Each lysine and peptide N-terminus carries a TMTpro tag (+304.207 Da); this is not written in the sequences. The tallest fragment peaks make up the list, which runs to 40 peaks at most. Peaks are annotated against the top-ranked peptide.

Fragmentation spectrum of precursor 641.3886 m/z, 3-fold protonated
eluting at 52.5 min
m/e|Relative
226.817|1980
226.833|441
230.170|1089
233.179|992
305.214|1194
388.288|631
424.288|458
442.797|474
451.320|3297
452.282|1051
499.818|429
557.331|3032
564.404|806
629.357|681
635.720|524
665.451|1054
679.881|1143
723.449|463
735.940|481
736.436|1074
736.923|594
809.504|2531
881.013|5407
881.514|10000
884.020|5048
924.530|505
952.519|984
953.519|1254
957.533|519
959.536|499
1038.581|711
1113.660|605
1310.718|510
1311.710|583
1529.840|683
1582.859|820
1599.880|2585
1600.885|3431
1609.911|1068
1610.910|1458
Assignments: y1 +K = 451.320 | y2 +I = 564.404 | y3 +T = 665.451 | y5 +GS = 809.504 | y6 +D = 924.530 | y7 +N = 1038.581 | y8 2+ +K = 735.940 | b1 +F = 452.282 | b2 2+ +K = 442.797 | b3 2+ +N = 499.818 | b4 +D = 1113.660 | b4 2+ = 557.331 | b6 2+ +GS = 629.357 | b7 2+ +T = 679.881 | a1 = 424.288 | prec-NH3 3+ = 635.720 | tag ion = 305.214
Shortlist:
  FKNDGSTIK (99%)
Mods: only the fixed ones; Precursor mass error: -0.8 ppm; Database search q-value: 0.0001; Protein: S1/P1 Nuclease (Bd0441, Q6MQM4); Protein positions: 109-117; Organism: Bdellovibrio bacteriovorus; Order not fixed by the main ion series: G5-S6

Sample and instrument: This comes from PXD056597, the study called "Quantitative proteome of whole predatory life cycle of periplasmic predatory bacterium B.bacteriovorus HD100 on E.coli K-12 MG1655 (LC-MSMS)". The sample comes from Bdellovibrio bacteriovorus HD100. Protease for the digest: trypsin. MS/MS acquired on Orbitrap Fusion Lumos.